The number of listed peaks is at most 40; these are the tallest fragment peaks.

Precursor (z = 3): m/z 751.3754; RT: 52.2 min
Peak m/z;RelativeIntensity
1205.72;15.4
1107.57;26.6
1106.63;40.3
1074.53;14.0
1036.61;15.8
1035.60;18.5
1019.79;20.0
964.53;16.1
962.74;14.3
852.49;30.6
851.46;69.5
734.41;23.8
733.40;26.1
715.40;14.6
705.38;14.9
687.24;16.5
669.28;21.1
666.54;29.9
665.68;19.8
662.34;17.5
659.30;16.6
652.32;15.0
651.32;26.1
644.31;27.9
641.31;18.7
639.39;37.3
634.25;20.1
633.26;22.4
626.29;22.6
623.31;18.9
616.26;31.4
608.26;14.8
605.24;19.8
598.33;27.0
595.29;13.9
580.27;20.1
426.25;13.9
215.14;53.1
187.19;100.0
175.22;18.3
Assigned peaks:
175.22: y1
639.39: y5
851.46: y7
426.25: y7++
964.53: y8
1035.60: y9
1106.63: y10
1205.72: y11
1019.79: y18++
215.14: b2
187.19: a2
852.49: y7 isotope
1107.57: y10 isotope
Leading candidate: TLLTC(cam)GYTHVAAIPDSVYDR [90%]
Modified residues: carbamidomethylation on C5 | Theoretical neutral mass: 2251.0943 Da | Explained intensity: 46% | Bond coverage: 8 of 19 | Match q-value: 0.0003 | Protein match: Pentacotripeptide-repeat region of PRORP domain-containing protein (Tb03.5L5.360, Q580V1) | Position in protein: 213-232 | Neutral mass: 2251.104 Da

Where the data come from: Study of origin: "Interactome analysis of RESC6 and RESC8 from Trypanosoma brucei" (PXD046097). Taxonomy: Trypanosoma brucei. Sample details: strain: procyclic form 29-13; material: mitochondrial extract; extract: streptavidin pulldown of biotinylated proteins; genotype: RESC8-TurboID, RESC14 RNAi. The protein sample was treated with trypsin for digestion. Fragmentation: HCD; instrument: Orbitrap Fusion Lumos. Low-resolution MS/MS; allow 0.5 m/z on fragment masses.